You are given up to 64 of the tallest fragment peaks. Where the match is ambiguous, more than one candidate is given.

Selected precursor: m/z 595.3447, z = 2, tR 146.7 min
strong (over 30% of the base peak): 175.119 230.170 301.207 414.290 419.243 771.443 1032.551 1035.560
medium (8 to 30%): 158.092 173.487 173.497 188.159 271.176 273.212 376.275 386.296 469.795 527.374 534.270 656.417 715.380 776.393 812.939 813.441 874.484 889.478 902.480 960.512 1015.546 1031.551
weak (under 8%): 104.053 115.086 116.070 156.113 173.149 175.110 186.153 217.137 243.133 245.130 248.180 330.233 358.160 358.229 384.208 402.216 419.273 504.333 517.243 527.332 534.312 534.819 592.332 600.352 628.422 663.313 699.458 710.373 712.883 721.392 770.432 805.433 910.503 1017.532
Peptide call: [TMT6plex]-AILEDMLR - 99%
Mods: a TMT 6/10/11-plex tag on the N-terminus
Formula: C49[13C]4H93N12[15N]O15S
Precursor mass error: +0.8 ppm
Intensity explained: 63%
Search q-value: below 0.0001
From protein: Long-chain-fatty-acid--CoA ligase (ACSL1, A0A0B8S0C6)
Protein positions: 634-641
Neutral mass: 1188.675 Da
Residues whose order the peaks leave open: none
Assignments:
- Imm-M, 104.053
- y1-NH3, 158.092
- y1, 175.119
- ML-CO internal, 217.137
- whole tag, 230.170
- LE internal, 243.133
- ML internal, 245.130
- y2-NH3, 271.176
- a1, 273.212
- b1, 301.207
- LED internal, 358.160
- a2, 386.296
- y3-NH3, 402.216
- b2, 414.290
- y3, 419.243
- y4-NH3, 517.243
- b3, 527.374
- y4, 534.270
- a4, 628.422
- b4, 656.417
- y5, 663.313
- b5, 771.443
- y6, 776.393
- a6, 874.484
- y7, 889.478
- b6, 902.480

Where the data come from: Organism of origin: Sus scrofa domesticus. The sample: strain: Large White; material: myocardial tissue. Protease for the digest: trypsin. Mass spectrometer Orbitrap Fusion, fragmentation HCD.